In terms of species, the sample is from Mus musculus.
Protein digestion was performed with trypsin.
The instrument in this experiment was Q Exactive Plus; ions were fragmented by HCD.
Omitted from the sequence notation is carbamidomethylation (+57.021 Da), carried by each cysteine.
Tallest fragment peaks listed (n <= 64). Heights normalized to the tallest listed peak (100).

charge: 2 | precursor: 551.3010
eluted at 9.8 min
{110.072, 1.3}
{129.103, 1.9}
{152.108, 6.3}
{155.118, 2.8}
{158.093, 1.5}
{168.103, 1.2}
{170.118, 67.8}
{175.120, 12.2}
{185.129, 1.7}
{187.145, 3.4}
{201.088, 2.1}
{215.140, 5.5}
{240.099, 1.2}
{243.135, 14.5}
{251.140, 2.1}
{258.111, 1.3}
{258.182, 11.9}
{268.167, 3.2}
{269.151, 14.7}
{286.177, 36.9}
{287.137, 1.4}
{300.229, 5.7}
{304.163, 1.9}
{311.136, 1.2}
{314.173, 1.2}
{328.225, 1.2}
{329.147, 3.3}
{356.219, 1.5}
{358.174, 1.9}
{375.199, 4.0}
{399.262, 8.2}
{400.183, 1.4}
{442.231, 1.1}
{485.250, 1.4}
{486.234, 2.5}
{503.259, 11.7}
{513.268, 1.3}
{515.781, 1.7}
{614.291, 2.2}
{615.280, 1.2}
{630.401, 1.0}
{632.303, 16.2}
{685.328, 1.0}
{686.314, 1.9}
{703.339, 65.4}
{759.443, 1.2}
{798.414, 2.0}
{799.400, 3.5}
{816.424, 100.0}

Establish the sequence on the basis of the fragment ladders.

Charge 2+ and m/z 551.3010 put the neutral mass of the precursor at 1100.587 Da.

y ladder, read from the C-terminal end, beginning with water plus a proton (19.018):
y1 175.120: +156.102 = R
y2 304.163: +129.043 = E
y3 375.199: +71.036 = A
y4 503.259: +128.060 = Q
y5 632.303: +129.044 = E
y6 703.339: +71.036 = A
y7 816.424: +113.085 = L/I
Interval from the last y ion to the full peptide (MH+): 285.17 = unidentified residues

From the N-terminus, the b series, with one proton (1.007) as its origin:
b(n) 286.177: +285.170 = unidentified residues
b(n) 399.262: +113.085 = L/I

What the steps support is <gap 285.170>LAEQAER; they leave the rest open. Leu and Ile weigh the same, so both are written L.

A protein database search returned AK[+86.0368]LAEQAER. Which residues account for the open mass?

The gap of 285.170 is AK[+86.0368], calculated 285.169.
Peptide mass: 1100.583 Da (calculated).

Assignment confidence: probable
Ion assignments:
158.09  y1-NH3
175.12  y1
185.13  internal-LA
201.09  internal-AE
240.10  internal-EQ-H2O
258.11  internal-EQ
258.18  a2
268.17  b2-H2O
269.15  b2-NH3
286.18  b2
287.14  y2-NH3
300.23  internal-K[+86.0368]L-CO
304.16  y2
311.14  internal-AEQ-H2O
314.17  internal-LAE
328.23  internal-K[+86.0368]L
329.15  internal-AEQ
358.17  y3-NH3
375.20  y3
399.26  b3
400.18  internal-AEQA
442.23  internal-LAEQ
485.25  y4-H2O
486.23  y4-NH3
503.26  y4
515.78  y8++
614.29  y5-H2O
615.28  y5-NH3
632.30  y5
685.33  y6-H2O
686.31  y6-NH3
703.34  y6
798.41  y7-H2O
799.40  y7-NH3
816.42  y7